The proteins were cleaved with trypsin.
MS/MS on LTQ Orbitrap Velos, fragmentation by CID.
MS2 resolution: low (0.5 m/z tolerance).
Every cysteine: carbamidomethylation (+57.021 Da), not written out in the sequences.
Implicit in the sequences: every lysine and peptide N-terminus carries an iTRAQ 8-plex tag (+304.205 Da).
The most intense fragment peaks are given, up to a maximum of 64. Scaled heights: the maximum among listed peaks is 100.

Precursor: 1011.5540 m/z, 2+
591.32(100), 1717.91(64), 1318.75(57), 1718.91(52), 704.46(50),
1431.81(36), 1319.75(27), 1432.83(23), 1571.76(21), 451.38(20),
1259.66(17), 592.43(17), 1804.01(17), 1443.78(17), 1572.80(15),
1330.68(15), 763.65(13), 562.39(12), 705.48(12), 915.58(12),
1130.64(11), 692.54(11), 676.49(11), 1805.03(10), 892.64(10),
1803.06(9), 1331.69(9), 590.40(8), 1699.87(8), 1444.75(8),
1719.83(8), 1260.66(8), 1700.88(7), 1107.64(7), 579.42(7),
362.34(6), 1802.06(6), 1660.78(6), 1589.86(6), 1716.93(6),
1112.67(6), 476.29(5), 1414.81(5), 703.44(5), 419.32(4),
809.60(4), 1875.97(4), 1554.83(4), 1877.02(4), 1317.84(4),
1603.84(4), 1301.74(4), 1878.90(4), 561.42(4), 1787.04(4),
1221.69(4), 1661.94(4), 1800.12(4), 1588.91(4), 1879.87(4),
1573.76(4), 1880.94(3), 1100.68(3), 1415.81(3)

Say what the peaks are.
y1+ +K	451.38
y2+ +Q	579.42
y3+ +L	692.54
y4+ +A	763.65
y5+ +E	892.64
y7+ +SQ	1107.64
y8+ +N	1221.69
y9+ +P	1318.75
y10+ +L	1431.81
y12+ +GD	1603.84
y13+ +G	1660.78
b1+ +G	362.34
b2+ +G	419.32
b3+ +G	476.29
b4+ +D	591.32
b5+ +L	704.46
b7+ +PN	915.58
b9+ +SQ	1130.64
b10+ +E	1259.66
b11+ +A	1330.68
b12+ +L	1443.78
b13+ +Q	1571.76
y2-H2O+	561.42
y2-NH3+	562.39
y9-NH3+	1301.74
y10-NH3+	1414.81
b9-H2O+	1112.67
b13-NH3+	1554.83
a5+	676.49
b4+ isotope	592.43
b5+ isotope	705.48
b10+ isotope	1260.66
y9+ isotope	1319.75
b11+ isotope	1331.69
y10+ isotope	1432.83
b12+ isotope	1444.75
b13+ isotope	1572.80
y13+ isotope	1661.94

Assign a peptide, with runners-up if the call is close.
GGGDLPNSQEALQK (0.99)